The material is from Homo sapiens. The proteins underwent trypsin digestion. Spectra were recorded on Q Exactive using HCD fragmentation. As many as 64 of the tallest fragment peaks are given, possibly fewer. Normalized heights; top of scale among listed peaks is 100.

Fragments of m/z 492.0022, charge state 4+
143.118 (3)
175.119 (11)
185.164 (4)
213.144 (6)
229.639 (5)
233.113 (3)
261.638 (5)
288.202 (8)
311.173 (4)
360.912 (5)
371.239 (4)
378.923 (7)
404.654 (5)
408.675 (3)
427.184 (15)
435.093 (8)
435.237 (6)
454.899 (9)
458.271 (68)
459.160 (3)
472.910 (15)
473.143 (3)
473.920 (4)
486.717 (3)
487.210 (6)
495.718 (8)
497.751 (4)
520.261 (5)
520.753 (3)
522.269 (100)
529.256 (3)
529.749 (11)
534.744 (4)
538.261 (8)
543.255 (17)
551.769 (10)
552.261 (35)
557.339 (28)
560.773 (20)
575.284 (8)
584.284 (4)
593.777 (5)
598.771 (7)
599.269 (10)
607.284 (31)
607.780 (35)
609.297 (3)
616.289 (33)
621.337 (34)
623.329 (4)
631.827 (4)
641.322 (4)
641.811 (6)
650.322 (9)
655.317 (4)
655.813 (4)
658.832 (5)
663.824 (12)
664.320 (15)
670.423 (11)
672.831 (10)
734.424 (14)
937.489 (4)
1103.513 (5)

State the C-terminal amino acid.
R, arginine.

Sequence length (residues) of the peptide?
It has 16 residues.

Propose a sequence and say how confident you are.
QDKM[Oxidation]REEGLQLVSM[Oxidation]IR, probability 0.99

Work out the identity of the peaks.
m/z 175.119: y1
m/z 229.639: y4-CH4SO^2
m/z 261.638: y4^2
m/z 288.202: y2
m/z 311.173: y5^2
m/z 371.239: y3-CH4SO
m/z 435.237: y3
m/z 458.271: y4-CH4SO
m/z 486.717: b8-H2O^2
m/z 487.210: b8-NH3^2
m/z 495.718: b8^2
m/z 522.269: y4
m/z 543.255: b9-H2O^2
m/z 552.261: b9^2
m/z 557.339: y5-CH4SO
m/z 607.284: b10-H2O^2
m/z 607.780: b10-NH3^2
m/z 616.289: b10^2
m/z 621.337: y5
m/z 663.824: b11-H2O^2
m/z 664.320: b11-NH3^2
m/z 670.423: y6-CH4SO
m/z 672.831: b11^2
m/z 734.424: y6
m/z 1103.513: b9

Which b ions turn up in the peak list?
b8, b9, b10 and b11.

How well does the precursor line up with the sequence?
Error in ppm: -1.1 (calculated m/z 492.0028).

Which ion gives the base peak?
The identity of the m/z 522.269 peak is y4: the last 4 residues (SMIR), charge 1+.

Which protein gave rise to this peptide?
E3 ubiquitin-protein ligase RNF31 (RNF31, Q96EP0), residues 481 to 496.